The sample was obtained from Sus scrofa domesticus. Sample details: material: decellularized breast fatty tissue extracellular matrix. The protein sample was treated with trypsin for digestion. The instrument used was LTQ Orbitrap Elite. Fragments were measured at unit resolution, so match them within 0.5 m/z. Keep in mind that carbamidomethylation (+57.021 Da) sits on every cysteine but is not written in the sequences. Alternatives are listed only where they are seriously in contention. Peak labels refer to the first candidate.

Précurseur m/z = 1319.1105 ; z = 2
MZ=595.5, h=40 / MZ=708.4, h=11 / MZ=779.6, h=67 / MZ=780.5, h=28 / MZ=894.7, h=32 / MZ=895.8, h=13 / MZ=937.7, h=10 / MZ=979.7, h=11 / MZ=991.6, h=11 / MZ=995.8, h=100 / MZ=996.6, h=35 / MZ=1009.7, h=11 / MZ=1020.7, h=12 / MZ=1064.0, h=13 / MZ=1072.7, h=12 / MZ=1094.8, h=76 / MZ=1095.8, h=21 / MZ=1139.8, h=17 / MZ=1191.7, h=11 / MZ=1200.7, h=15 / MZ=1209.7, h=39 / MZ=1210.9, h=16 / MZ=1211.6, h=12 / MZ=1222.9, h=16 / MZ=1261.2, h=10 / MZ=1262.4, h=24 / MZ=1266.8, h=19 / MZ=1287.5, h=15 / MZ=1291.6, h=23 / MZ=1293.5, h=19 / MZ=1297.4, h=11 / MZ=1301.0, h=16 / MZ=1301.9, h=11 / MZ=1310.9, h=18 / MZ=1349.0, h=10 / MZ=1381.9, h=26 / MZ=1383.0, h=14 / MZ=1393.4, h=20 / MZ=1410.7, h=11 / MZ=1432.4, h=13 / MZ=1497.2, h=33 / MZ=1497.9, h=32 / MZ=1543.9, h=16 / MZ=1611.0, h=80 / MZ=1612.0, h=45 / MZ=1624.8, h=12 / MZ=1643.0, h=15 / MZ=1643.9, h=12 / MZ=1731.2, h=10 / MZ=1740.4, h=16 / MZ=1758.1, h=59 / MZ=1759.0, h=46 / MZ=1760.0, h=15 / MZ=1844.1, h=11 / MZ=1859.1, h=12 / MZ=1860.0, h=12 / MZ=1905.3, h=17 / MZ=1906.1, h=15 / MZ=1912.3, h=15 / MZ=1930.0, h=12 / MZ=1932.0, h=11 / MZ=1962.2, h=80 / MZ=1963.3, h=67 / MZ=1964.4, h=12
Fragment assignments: y(5) = 595.5; y(7) +AL = 779.6; y(8) +D = 894.7; y(9) +T = 995.8; y(10) +V = 1094.8; y(11) +D = 1209.7; y(12) +T = 1310.9; y(13) +A = 1381.9; y(15) +ND = 1611.0; y(16) +F = 1758.1; y(18) +GF = 1962.2; b(15) = 1543.9; b(16) +V = 1643.0; b(18) +TD = 1859.1; b(19) +A = 1930.0; y(11)-H2O = 1191.7; b(10)-H2O = 1009.7; y(7) 13C = 780.5; y(8) 13C = 895.8; y(9) 13C = 996.6; y(10) 13C = 1095.8; y(13) 13C = 1383.0; y(15) 13C = 1612.0; b(16) 13C = 1643.9; y(16) 13C = 1759.0; b(18) 13C = 1860.0; y(18) 13C = 1963.3
Sequences that fit:
#1 ASTVDAMGFFNDATDVTDALGYVTR	99%
Modified residues: none; Molecular formula: C114H173N29O41S; Precursor error: -0.0 ppm; Bonds covered: 12 of 24; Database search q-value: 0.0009; Measured neutral mass: 2636.206 Da; Stretches of unproven order: A1-M7, G8-F9, N11-D12, G21-R25